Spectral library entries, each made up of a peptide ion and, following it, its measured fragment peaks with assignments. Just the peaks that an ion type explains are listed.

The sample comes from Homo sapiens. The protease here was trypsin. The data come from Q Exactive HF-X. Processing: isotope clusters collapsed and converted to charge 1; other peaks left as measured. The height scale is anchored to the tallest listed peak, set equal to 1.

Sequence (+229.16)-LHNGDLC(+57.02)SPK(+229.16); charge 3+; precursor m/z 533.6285
110.071 / 0.09 (Imm-H),
133.043 / 0.09 (Imm-C(cam)),
172.072 / 0.04 (internal-NG),
230.171 / 0.28 (cleaved tag),
237.168 / 0.09 (y2^2+),
240.661 / 0.06 (b2^2+),
287.099 / 0.03 (internal-NGD),
315.260 / 0.05 (a1),
343.255 / 0.14 (b1),
376.277 / 0.28 (y1),
424.159 / 0.02 (internal-HNGD),
452.319 / 0.04 (a2),
473.330 / 0.48 (y2),
480.314 / 0.17 (b2),
560.362 / 0.14 (y3),
594.357 / 0.19 (b3),
651.379 / 0.21 (b4),
720.394 / 0.08 (y4),
749.379 / 0.19 (b5-NH3),
766.406 / 1.00 (b5),
816.457 / 0.02 (y5-NH3)
Probability: 99%

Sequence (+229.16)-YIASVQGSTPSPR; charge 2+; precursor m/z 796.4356
112.087 / 0.06 (Imm-R-NH3),
158.093 / 0.05 (y1-NH3),
175.119 / 0.15 (y1),
230.171 / 1.00 (cleaved tag),
255.146 / 0.43 (y2-NH3),
272.172 / 0.12 (y2),
365.240 / 0.32 (a1),
393.235 / 0.70 (b1),
439.231 / 0.13 (y4-NH3),
456.258 / 0.16 (y4),
478.324 / 0.10 (a2),
506.319 / 0.28 (b2),
577.357 / 0.18 (b3),
664.389 / 0.24 (b4),
701.359 / 0.07 (y7),
745.447 / 0.06 (b5-H2O),
763.457 / 0.12 (b5),
1015.519 / 0.14 (y10),
1035.571 / 0.07 (b8)
Probability: 99%

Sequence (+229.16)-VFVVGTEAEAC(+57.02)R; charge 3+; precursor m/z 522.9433
102.055 / 0.16 (Imm-E),
120.081 / 0.21 (Imm-F),
133.043 / 0.10 (Imm-C(cam)),
158.093 / 0.08 (y1-NH3),
175.119 / 0.30 (y1),
201.087 / 0.08 (internal-EA),
230.171 / 0.64 (cleaved tag),
301.244 / 0.12 (a1),
318.124 / 0.15 (y2-NH3),
329.240 / 0.46 (b1),
335.150 / 0.09 (y2),
389.161 / 0.08 (y3-NH3),
406.188 / 0.30 (y3),
448.314 / 0.11 (a2),
476.308 / 1.00 (b2),
535.230 / 0.22 (y4),
547.382 / 0.18 (a3),
575.377 / 0.90 (b3),
606.268 / 0.38 (y5),
674.446 / 0.17 (b4),
717.301 / 0.08 (y6-H2O),
731.468 / 0.14 (b5),
735.312 / 0.11 (y6)
Probability: 99%

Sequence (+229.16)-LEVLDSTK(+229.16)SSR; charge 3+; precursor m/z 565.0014
112.087 / 0.11 (Imm-R-NH3),
158.093 / 0.12 (y1-NH3),
175.119 / 0.44 (y1),
230.171 / 1.00 (cleaved tag),
315.260 / 0.14 (a1),
343.255 / 0.25 (b1),
444.303 / 0.08 (a2),
447.765 / 0.56 (y6^2+),
472.298 / 0.57 (b2),
543.372 / 0.08 (a3),
571.367 / 0.47 (b3),
684.451 / 0.11 (b4),
799.479 / 0.20 (b5),
1009.550 / 0.17 (y7)
Probability: 99%

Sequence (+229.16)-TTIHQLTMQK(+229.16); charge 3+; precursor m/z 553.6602
101.071 / 0.28 (Imm-Q),
110.072 / 1.00 (Imm-H),
230.171 / 0.54 (cleaved tag),
266.126 / 0.08 (internal-HQ),
331.219 / 0.08 (b1),
376.277 / 0.38 (y1),
404.271 / 0.04 (a2),
405.738 / 0.24 (b5^2+),
414.256 / 0.04 (b2-H2O),
432.267 / 0.49 (b2),
487.309 / 0.12 (y2-NH3),
504.336 / 0.29 (y2),
517.356 / 0.24 (a3),
527.341 / 0.09 (b3-H2O),
545.351 / 0.96 (b3),
635.376 / 0.28 (y3),
654.415 / 0.16 (a4),
682.410 / 0.80 (b4),
736.424 / 0.40 (y4),
849.510 / 0.07 (y5),
1006.591 / 0.13 (b7-H2O)
Probability: 99%